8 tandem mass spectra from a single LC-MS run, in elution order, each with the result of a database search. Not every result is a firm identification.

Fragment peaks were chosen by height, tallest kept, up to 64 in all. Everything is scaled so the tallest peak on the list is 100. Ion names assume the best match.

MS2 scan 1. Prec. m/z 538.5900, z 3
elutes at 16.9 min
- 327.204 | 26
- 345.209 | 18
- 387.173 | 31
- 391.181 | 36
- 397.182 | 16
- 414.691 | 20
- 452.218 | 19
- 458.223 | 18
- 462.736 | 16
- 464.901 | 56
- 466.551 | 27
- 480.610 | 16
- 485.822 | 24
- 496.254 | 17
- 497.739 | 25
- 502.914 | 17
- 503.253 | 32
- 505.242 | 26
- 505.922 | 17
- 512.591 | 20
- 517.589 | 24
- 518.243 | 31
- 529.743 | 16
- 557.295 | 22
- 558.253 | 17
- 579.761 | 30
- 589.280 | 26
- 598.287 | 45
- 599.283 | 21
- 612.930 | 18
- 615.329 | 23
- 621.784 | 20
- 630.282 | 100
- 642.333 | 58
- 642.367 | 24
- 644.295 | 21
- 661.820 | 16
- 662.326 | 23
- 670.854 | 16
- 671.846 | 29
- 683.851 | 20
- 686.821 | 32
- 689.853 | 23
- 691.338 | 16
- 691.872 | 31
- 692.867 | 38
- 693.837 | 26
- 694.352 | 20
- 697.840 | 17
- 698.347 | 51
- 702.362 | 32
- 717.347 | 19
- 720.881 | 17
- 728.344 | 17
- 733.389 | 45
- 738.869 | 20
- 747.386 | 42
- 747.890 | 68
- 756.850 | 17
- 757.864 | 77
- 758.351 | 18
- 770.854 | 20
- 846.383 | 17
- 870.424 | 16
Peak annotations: 644.30 = y5 | 391.18 = y6(2+) | 579.76 = y9(2+) | 630.28 = y10(2+) | 686.82 = y11(2+) | 458.22 = y11(3+) | 728.34 = y12(2+) | 756.85 = y13(2+) | 557.30 = b6 | 598.29 = y10-CH4SO(2+)
Proposed peptides:
#1 TGT(-18.01)ITTFEHAHNM(+15.99)R (confidence 85%)
#2 other (confidence 15%)
Explained intensity: 19% | Protein: Elongation factor 2 (EEF2, P13639) | Species: Homo sapiens

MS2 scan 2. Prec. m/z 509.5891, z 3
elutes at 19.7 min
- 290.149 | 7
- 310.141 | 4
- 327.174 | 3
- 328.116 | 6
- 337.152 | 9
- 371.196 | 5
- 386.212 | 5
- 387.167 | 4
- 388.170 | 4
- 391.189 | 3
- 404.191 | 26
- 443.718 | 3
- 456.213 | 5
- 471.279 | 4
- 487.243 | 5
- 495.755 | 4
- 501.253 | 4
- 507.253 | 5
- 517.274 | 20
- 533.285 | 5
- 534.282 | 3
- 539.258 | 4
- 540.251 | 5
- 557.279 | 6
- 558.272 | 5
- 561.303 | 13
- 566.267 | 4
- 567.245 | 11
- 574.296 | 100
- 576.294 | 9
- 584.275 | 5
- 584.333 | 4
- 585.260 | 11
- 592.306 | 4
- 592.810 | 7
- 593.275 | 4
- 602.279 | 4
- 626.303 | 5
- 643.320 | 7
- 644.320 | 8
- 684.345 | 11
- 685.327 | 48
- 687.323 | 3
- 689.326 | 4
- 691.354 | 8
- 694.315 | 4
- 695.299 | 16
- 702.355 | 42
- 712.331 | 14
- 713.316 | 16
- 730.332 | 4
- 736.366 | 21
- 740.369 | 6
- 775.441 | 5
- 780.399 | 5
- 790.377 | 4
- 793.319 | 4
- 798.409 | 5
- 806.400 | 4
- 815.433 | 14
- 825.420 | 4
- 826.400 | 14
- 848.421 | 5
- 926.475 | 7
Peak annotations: 290.15 = y2 | 404.19 = y3 | 517.27 = y4 | 574.30 = y5 | 702.36 = y6 | 815.43 = y7 | 584.28 = b5 | 712.33 = b6 | 825.42 = b7 | 387.17 = y3-NH3 | 684.35 = y6-H2O | 685.33 = y6-NH3 | 798.41 = y7-NH3 | 926.48 = y8-NH3 | 328.12 = b3-NH3 | 456.21 = b4-NH3 | 566.27 = b5-H2O | 567.25 = b5-NH3 | 694.32 = b6-H2O | 695.30 = b6-NH3
Proposed peptides:
#1 TNEKE(-18.01)QLQGLNDR (confidence 40%)
#2 T(-18.01)NEKEQLQGLNDR (confidence 30%)
#3 TNE(-18.01)KEQLQGLNDR (confidence 15%)
#4 other (confidence 15%)
These differ only in where the modification sits.
Protein: Alpha-internexin (INA, Q16352) | Species: Homo sapiens

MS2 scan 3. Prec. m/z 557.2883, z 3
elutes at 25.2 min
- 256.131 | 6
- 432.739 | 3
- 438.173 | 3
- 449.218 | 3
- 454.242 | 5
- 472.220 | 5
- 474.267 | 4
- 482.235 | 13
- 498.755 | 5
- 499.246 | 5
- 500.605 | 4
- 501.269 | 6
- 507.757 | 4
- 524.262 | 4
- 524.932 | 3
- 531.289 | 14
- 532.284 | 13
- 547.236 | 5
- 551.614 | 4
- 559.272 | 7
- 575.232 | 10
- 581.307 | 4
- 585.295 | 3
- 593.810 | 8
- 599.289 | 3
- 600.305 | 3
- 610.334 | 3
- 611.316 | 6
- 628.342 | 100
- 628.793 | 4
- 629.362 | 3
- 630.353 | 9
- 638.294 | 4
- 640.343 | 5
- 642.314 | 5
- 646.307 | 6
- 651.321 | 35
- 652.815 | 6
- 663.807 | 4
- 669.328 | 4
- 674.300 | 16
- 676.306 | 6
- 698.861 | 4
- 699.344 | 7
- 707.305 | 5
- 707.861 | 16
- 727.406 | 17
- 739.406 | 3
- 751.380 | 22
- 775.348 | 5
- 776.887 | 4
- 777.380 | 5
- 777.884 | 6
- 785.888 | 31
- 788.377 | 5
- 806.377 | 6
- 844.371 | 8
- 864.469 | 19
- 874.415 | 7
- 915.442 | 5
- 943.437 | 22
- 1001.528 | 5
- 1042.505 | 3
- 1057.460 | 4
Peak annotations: none made
Proposed peptides: no reliable match

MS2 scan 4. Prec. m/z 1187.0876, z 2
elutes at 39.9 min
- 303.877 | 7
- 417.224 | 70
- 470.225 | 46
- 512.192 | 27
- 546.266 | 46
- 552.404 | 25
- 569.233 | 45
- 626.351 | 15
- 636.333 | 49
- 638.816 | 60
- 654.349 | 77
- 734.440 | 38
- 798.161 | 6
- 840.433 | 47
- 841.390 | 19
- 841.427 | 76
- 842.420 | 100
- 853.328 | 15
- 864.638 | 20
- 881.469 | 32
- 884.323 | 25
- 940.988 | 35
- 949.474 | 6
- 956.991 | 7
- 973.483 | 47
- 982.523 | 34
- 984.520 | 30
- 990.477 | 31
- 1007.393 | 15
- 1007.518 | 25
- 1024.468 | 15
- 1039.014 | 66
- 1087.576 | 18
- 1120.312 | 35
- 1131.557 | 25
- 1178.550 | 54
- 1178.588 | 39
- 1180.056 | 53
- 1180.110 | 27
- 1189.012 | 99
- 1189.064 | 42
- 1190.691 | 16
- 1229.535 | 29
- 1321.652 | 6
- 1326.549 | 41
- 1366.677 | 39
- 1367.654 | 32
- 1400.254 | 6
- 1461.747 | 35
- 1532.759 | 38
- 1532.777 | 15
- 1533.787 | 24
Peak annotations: 417.22 = y4 | 546.27 = y5 | 841.43 = y8 | 1366.68 = y14 | 654.35 = b7 | 1007.52 = b10 | 1461.75 = b15 | 1532.78 = b16 | 636.33 = b7-H2O | 626.35 = a7 | 1178.59 = parent-NH3(2+) | 470.23 = internal PSPTS | 1533.79 = b16 M+1
Proposed peptides:
#1 LPSPTSAPQQPASQAAPPTQ(+0.98)GQGR (confidence 50%)
#2 LPSPTSAPQQPASQ(+0.98)AAPPTQGQGR (confidence 35%)
#3 other (confidence 15%)
These differ only in where the modification sits.

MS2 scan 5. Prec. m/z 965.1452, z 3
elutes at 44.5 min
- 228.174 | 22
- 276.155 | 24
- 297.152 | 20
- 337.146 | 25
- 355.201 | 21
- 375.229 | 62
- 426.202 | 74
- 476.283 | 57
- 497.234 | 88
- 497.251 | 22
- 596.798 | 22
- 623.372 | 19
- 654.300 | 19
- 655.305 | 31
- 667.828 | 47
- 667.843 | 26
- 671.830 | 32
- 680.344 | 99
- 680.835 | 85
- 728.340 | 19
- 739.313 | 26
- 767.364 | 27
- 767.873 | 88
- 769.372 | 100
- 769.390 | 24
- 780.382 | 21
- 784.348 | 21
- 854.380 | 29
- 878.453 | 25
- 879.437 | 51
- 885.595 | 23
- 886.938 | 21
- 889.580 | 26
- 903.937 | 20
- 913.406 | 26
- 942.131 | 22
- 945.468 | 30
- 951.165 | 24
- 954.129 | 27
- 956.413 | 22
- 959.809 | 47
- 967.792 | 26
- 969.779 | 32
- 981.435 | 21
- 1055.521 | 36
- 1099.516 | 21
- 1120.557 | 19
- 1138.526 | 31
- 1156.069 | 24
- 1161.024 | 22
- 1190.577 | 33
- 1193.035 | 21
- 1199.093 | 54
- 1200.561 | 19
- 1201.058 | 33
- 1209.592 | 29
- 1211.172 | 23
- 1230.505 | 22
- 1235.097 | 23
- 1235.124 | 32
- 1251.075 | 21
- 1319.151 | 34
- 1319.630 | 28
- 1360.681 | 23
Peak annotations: 276.16 = y2 | 375.23 = y3 | 1120.56 = y10 | 680.34 = y13(2+) | 780.38 = y15(2+) | 878.45 = y17(2+) | 1055.52 = y20(2+) | 1199.09 = y23(2+) | 879.44 = y26(3+) | 426.20 = b5 | 497.23 = b6 | 655.31 = b8 | 784.35 = b9 | 913.41 = b10 | 1138.53 = b12 | 667.83 = b14(2+) | 767.87 = b16(2+) | 1209.59 = b25(2+) | 671.83 = y13-NH3(2+) | 1190.58 = y23-NH3(2+) | 337.15 = b4-H2O | 1200.56 = b25-H2O(2+) | 1201.06 = b25-NH3(2+) | 1251.08 = b26-H2O(2+)
Proposed peptides:
#1 AQ(+0.98)GPAASAEEPKPVEAPAANSDQTVTVKE (confidence 80%)
#2 other (confidence 20%)

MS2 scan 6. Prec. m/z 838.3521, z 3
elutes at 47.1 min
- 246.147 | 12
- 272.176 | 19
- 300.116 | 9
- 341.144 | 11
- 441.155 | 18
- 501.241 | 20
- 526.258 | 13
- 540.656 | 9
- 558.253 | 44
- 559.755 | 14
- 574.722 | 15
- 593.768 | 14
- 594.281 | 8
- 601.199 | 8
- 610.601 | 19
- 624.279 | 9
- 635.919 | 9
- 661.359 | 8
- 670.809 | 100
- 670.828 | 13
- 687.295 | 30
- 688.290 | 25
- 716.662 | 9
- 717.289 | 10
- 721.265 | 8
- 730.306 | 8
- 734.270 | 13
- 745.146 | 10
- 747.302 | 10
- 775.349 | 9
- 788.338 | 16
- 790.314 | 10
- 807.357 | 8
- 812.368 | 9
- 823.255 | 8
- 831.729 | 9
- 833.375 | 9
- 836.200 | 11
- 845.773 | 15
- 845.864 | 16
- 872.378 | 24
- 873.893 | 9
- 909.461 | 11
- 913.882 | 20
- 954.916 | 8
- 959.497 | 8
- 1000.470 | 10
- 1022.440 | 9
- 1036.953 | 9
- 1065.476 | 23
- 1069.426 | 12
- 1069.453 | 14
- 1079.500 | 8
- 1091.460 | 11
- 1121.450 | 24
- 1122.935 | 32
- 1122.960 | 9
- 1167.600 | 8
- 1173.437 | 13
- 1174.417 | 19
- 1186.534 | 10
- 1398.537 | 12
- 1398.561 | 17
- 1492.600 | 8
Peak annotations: 272.18 = y2 | 872.38 = y8 | 1000.47 = y9 | 558.25 = y10(2+) | 1186.53 = y11 | 593.77 = y11(2+) | 670.81 = y13(2+) | 913.88 = y17(2+) | 1036.95 = y19(2+) | 441.16 = b3 | 687.30 = b5 | 788.34 = b6 | 1022.44 = b8 | 1173.44 = b9 | 1398.54 = b12 | 1121.45 = b20(2+) | 954.92 = y18-NH3(2+) | 341.14 = internal PGAD
Proposed peptides:
#1 C(+71.04)HEFVTFSC(+47.98)PGADKGPDTDDPR (confidence 40%)
#2 other (confidence 60%)

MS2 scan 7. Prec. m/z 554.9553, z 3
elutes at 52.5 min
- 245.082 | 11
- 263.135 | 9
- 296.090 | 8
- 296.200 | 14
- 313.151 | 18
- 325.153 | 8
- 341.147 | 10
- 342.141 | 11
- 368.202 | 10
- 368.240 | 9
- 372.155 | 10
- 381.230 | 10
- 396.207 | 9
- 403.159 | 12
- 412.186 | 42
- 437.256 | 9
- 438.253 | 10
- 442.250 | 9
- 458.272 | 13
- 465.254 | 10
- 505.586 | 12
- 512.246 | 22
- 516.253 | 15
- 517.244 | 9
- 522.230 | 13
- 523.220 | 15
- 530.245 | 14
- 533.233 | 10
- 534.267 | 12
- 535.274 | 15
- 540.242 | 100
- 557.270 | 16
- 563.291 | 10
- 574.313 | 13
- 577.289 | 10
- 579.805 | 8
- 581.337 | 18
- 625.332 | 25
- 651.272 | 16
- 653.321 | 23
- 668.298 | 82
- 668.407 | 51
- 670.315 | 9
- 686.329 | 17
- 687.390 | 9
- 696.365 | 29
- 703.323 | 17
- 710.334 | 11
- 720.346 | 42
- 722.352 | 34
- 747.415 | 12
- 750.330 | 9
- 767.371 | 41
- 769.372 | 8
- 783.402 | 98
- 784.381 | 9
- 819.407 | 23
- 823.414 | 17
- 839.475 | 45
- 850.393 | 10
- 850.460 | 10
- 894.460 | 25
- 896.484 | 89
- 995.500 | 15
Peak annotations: 381.23 = y3 | 581.34 = y5 | 696.37 = y6 | 783.40 = y7 | 896.48 = y8 | 465.25 = y13(3+) | 341.15 = b4 | 412.19 = b5 | 540.24 = b6 | 668.30 = b7 | 767.37 = b8 | 710.33 = b14(2+) | 522.23 = b6-H2O | 523.22 = b6-NH3 | 651.27 = b7-NH3 | 750.33 = b8-NH3 | 313.15 = a4 | 512.25 = a6
Proposed peptides:
#1 DAT(-18.01)AAQQVLSDSLHPK (confidence 55%)
#2 D(-18.01)ATAAQQVLSDSLHPK (confidence 35%)
#3 other (confidence 10%)
These differ only in where the modification sits.
Protein: ELMO domain-containing protein 1 (ELMOD1, Q8N336) | Species: Homo sapiens

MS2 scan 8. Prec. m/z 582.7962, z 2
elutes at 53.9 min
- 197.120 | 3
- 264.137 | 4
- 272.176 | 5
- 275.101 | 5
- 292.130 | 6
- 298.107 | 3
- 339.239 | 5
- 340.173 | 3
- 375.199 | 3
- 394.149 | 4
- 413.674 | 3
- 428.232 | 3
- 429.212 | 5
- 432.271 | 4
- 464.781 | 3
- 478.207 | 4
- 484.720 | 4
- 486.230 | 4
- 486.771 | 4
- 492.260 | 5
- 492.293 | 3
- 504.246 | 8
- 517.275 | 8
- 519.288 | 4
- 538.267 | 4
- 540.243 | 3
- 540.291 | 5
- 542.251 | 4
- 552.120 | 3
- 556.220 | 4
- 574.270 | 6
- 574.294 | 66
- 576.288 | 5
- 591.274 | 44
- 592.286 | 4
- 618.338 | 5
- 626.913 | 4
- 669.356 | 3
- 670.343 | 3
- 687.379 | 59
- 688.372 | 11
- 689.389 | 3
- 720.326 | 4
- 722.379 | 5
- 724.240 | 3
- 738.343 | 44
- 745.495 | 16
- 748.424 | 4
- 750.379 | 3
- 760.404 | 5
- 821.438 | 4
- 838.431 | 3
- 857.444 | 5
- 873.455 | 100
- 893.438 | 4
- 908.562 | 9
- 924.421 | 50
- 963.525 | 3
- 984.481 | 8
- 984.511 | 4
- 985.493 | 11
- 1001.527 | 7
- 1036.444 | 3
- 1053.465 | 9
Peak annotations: 517.28 = y4 | 574.29 = y5 | 687.38 = y6 | 873.46 = y7 | 1001.53 = y8 | 292.13 = b2 | 478.21 = b3 | 670.34 = y6-NH3 | 428.23 = y7-H2O(2+) | 984.48 = y8-NH3 | 492.26 = y8-H2O(2+) | 275.10 = b2-NH3 | 857.44 = b7-H2O | 264.14 = a2
Proposed peptides:
#1 YQWIGLNDR (confidence 99%)
Explained intensity: 44%

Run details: In terms of species, the sample is from Homo sapiens. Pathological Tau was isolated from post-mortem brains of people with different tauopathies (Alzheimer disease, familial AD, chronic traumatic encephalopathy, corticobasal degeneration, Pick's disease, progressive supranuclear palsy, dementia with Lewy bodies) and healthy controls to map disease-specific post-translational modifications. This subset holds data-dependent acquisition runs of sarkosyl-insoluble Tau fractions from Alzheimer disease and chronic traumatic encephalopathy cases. The sample: material: cerebral cortex; clinical group: chronic traumatic encephalopathy; extract: sarkosyl-insoluble fraction. Protein cleavage by trypsin. Instrument used: timsTOF Pro.